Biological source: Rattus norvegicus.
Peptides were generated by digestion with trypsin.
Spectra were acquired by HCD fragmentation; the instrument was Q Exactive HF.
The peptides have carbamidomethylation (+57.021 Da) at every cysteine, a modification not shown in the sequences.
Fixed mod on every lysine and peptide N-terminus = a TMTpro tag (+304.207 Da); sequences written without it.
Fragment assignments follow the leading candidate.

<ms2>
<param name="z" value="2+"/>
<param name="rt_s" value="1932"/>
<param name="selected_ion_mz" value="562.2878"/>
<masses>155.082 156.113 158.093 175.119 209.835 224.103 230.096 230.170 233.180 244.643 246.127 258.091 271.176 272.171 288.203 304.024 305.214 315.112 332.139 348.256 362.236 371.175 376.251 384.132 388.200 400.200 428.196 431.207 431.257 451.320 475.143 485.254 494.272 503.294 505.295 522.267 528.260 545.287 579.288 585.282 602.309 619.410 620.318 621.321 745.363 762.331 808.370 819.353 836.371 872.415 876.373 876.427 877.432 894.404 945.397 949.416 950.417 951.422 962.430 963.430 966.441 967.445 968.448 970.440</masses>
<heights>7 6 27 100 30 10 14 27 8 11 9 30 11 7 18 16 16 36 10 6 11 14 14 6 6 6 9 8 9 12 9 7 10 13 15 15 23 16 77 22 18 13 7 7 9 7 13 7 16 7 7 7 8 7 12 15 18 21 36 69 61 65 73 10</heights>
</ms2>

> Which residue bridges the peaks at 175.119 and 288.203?
The separation is 113.084, consistent with leucine or isoleucine (L/I) at residue mass 113.084.

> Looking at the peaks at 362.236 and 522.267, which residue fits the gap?
Spacing 160.031 -> cysteine (C) with carbamidomethylation, residue mass 160.031.

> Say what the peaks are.
- y1 +R, 175.119
- y2 +L, 288.203
- y4 +PC, 545.287
- y5 +G, 602.309
- y6 +C, 762.331
- b1 +G, 362.236
- b2 +C, 522.267
- b3 +G, 579.288
- b5 +PC, 836.371
- y1-NH3, 158.093
- y2-NH3, 271.176
- y3-NH3, 431.207
- y4-NH3, 528.260
- y5-NH3, 585.282
- a2, 494.272
- internal CGP, 315.112
- internal PCL, 371.175
- internal GPCL, 428.196
- internal CGPC, 475.143
- intact tag, 305.214

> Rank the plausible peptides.
GCGPCLR
How sure: very high, 99%

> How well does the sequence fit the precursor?
The theoretical m/z is 562.2872, which gives an error of +1.0 ppm.

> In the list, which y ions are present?
y1, y2, y4, y5 and y6.

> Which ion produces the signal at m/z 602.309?
The m/z 602.309 peak is y5, meaning the last 5 residues (GPCLR), charge 1+.